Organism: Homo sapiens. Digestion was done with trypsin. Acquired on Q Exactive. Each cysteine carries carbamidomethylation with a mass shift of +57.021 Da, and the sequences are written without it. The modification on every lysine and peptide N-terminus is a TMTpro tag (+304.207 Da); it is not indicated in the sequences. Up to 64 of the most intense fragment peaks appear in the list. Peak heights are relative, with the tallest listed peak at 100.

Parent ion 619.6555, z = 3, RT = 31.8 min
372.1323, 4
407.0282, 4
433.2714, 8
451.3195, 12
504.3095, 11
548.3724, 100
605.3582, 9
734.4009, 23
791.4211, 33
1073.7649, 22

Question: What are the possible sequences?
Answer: QATEGPCNM(+15.99)PK
Confidence: strong, 85%
Close rivals: QATEGP(+15.99)CNMPK (very weak, 15%)

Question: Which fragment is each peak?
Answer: 372.1323 is internal-PCN, 433.2714 is b1, 451.3195 is y1, 504.3095 is b2, 548.3724 is y2, 605.3582 is b3, 734.4009 is b4, 791.4211 is b5